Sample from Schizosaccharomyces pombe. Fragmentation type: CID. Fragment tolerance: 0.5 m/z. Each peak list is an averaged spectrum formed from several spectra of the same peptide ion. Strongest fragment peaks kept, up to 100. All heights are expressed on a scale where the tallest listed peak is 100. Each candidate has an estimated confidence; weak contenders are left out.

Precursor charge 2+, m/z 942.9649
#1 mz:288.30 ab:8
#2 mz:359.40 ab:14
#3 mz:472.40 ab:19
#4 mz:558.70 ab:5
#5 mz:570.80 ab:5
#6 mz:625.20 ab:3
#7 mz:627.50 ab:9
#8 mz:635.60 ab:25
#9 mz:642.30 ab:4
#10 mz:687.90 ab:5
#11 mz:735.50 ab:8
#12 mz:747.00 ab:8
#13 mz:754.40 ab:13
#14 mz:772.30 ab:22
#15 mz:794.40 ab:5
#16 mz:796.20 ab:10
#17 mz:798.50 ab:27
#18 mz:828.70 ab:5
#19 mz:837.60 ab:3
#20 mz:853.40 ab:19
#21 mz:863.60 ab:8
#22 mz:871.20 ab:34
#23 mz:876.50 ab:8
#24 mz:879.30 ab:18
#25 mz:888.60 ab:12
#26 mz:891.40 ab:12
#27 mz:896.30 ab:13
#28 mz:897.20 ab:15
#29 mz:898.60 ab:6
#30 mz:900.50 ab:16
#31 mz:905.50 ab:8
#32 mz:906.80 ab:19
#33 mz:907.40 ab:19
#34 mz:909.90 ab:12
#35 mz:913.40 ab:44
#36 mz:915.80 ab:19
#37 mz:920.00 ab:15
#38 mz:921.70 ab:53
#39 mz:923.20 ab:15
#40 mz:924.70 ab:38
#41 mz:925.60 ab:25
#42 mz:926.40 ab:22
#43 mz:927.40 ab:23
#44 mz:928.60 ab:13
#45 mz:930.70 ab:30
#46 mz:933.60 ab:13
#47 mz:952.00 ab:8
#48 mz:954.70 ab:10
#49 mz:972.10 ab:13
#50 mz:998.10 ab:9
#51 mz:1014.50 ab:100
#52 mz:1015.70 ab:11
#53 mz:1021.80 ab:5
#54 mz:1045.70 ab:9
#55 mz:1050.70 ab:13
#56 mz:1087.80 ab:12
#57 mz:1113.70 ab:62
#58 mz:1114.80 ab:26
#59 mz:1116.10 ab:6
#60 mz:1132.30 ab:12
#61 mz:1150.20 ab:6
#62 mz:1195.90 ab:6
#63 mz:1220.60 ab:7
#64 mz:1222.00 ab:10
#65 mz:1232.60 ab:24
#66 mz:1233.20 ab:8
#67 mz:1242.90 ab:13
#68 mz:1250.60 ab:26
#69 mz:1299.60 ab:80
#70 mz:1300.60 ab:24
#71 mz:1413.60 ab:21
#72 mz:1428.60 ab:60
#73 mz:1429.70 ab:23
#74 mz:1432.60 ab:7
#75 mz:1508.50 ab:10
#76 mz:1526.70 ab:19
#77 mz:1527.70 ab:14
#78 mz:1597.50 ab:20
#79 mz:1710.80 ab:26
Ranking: {"EDLVEGEVTDYYLALR": 0.99}
Molecular formula: C84H129N19O30 | Intensity explained: 51% | Source protein: Nucleoporin nup132 (nup132, Q9UTH0) | Position in protein: 1010-1025
Annotation: y2 (288.30), y3 (359.40), y4 (472.40), y5 (635.60), y6 (798.50), y7 (913.40), y8 (1014.50), y9 (1113.70), y11 (1299.60), y12 (1428.60), b7 (772.30), b8 (871.20), b11 (1250.60), b12 (1413.60), b13 (1526.70), b15 (1710.80), b6-H2O (625.20), b7-H2O (754.40), b8-H2O (853.40), b11-H2O (1232.60), y9 isotope (1114.80), y11 isotope (1300.60), y12 isotope (1429.70)